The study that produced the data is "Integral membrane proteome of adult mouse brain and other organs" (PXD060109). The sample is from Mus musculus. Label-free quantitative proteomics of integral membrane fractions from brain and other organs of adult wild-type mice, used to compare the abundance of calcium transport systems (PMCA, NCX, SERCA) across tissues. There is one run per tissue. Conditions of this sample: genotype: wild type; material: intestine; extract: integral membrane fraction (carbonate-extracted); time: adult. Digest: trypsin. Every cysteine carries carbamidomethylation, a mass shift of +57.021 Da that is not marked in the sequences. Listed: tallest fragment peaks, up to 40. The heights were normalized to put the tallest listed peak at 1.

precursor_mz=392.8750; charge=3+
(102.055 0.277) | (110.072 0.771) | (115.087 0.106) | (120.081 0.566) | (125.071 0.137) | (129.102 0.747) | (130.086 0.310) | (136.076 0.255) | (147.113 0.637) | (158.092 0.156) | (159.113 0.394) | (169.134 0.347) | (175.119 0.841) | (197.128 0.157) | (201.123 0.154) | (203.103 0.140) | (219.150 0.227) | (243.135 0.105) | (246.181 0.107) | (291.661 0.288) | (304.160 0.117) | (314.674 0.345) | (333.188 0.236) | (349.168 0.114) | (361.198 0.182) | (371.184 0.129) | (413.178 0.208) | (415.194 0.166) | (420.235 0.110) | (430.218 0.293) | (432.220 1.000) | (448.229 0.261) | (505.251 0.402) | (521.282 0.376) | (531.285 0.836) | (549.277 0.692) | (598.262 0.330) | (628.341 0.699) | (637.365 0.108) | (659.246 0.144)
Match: RFGSTPVQER
Reliability: 99%
Mods: none; Backbone bonds with an ion: 7 of 9; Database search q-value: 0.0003
What each peak is: 175.119 -> y1, 304.160 -> y2, 432.220 -> y3, 531.285 -> y4, 628.341 -> y5, 314.674 -> y5++, 361.198 -> b3, 448.229 -> b4, 549.277 -> b5, 158.092 -> y1-NH3, 415.194 -> y3-NH3, 430.218 -> b4-H2O, 420.235 -> a4, 521.282 -> a5, 169.134 -> internal-PV-CO, 197.128 -> internal-PV, 102.055 -> imm. E, 120.081 -> imm. F